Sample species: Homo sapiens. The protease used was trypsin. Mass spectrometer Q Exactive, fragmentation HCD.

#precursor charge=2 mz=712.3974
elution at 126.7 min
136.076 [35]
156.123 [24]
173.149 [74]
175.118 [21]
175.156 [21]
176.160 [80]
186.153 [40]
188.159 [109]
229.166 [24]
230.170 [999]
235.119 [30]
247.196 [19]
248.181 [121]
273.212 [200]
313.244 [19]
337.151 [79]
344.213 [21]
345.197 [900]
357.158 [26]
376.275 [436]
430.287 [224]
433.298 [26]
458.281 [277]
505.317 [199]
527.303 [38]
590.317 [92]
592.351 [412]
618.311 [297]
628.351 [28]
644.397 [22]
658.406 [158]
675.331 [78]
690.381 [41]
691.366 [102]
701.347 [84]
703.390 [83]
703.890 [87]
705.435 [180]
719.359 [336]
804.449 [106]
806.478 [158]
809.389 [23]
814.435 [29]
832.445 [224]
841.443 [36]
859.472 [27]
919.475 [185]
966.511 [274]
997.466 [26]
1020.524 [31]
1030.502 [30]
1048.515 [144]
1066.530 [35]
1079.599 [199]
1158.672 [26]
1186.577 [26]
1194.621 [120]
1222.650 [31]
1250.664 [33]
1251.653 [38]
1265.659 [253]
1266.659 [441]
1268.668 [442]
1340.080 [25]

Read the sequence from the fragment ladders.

The 2+ precursor at m/z 712.3974 corresponds to a neutral mass of 1422.780 Da.

Start at 19.018 (water plus a proton) and follow the y series from the C-terminus:
y1 376.275: +357.257 = K(+229.16)
y2 505.317: +129.042 = E
y3 592.351: +87.034 = S
y4 705.435: +113.084 = L/I
y5 806.478: +101.043 = T
y6 966.511: +160.033 = C(+57.02)
y7 1079.599: +113.088 = L/I
Spacing between the final y ion and MH+: 344.19 = D with the terminal +229.16

Beginning at a proton (1.007), read the b ions from the N-terminus:
b1 345.197: +344.190 = D with the terminal +229.16
b2 458.281: +113.084 = L/I
b3 618.311: +160.030 = C(+57.02)
b4 719.359: +101.048 = T
b5 832.445: +113.086 = L/I
b6 919.475: +87.030 = S
b7 1048.515: +129.040 = E
From the last b ion up to MH+ less water: 357.26 = K(+229.16)

The peptide matched here is (tmt)-DIC(cam)TLSEK(tmt); its mass is calculated as 1422.779 Da. The masses do not tell L from I, so that choice is not read from the ladders.

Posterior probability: 99%
Marked peaks:
230.17: intact tag
345.20: b1
376.28: y1
592.35: y3
719.36: b4
618.31: b3
458.28: b2
966.51: y6
832.45: b5
430.29: a2
1079.60: y7
505.32: y2
919.48: b6
705.44: y4
806.48: y5
1048.52: b7
804.45: a5
691.37: a4
590.32: a3
703.89: precursor-H2O²⁺ iso1
701.35: b4-H2O
703.39: precursor-H2O²⁺
1020.52: a7
1030.50: b7-H2O
814.44: b5-H2O
344.21: y4-H2O²⁺